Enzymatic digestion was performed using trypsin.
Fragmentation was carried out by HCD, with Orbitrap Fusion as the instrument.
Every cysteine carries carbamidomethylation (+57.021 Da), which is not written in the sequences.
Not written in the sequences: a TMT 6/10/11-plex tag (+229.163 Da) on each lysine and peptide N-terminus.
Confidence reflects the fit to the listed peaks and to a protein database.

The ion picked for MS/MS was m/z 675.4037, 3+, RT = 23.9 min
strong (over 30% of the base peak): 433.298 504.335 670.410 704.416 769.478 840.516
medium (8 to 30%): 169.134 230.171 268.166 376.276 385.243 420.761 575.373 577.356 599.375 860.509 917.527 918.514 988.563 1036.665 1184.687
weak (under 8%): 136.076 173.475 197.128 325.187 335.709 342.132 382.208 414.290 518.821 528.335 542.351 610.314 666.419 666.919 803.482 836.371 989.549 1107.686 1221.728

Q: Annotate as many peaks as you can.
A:
y1 +K 376.276
y2 +G 433.298
y3 +A 504.335
y4 +A 575.373
y5 +E 704.416
y6 +V 803.482
y7 +G 860.509
y8 +G 917.527
y9 +A 988.563
y11 +PV 1184.687
b2 +LA 414.290
b4 +GG 528.335
b5 +A 599.375
b6 +A 670.410
b7 +V 769.478
b8 +A 840.516
b13 1221.728
int(PV-CO) 169.134
int(PV) 197.128
int(VAP) 268.166
int(PVAG) 325.187
int(PVAGG) 382.208
cleaved tag 230.171

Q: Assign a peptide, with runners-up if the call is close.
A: LAGGAAVAPVAGGVEAAGK, confident

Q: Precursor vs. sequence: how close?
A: By calculation the m/z is 675.4017, which means an error of +3.0 ppm.

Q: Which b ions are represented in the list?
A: b2, b4, b5, b6, b7, b8 and b13.

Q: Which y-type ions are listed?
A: y1, y2, y3, y4, y5, y6, y7, y8, y9 and y11.

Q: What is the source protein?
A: 5-methyltetrahydropteroyltriglutamate--homocysteine S-methyltransferase (CHLRE_03g180750v5, A8JH37), residues 779 to 797.